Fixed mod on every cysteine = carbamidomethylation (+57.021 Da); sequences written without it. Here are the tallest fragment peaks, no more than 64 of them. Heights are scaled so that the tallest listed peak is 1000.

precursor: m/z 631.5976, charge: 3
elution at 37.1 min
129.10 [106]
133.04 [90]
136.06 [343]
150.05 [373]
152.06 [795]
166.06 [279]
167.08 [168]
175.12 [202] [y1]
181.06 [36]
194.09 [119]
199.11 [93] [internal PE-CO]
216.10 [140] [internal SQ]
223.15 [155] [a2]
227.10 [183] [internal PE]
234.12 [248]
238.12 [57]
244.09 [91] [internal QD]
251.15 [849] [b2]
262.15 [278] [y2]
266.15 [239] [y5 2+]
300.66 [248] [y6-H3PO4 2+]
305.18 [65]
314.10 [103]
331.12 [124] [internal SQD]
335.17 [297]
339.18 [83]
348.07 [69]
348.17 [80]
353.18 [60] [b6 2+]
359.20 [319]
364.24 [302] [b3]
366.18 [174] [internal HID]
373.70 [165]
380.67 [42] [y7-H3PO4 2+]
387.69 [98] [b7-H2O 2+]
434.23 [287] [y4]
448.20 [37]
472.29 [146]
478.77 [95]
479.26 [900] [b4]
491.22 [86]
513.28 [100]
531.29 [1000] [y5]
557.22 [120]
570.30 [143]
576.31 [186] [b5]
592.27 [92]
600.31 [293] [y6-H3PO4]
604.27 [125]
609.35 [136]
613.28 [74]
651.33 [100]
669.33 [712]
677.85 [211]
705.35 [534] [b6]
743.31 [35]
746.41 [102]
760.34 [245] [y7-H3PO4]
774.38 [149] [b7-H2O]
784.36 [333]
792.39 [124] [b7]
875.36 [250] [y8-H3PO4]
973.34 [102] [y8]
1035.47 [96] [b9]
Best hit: IHIDPESQDCS(+79.97)PATSR [99%]
Modifications: phosphorylation on S11; Molecular formula: C73H118N23O32PS; Cleavages seen: 12 of 15; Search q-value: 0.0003; Precursor neutral mass: 1891.771 Da; Residues the ladder does not order: I1-H2, C10-S11, A13-T14

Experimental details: The origin of the sample is Mus musculus. Sample conditions: strain: MMTV-PyMT tumour-derived cancer cells; material: cultured tumour epithelial cells; time: 2 days; extract: phosphopeptides (TiO2 enrichment). Digested with trypsin. Instrument: Q Exactive.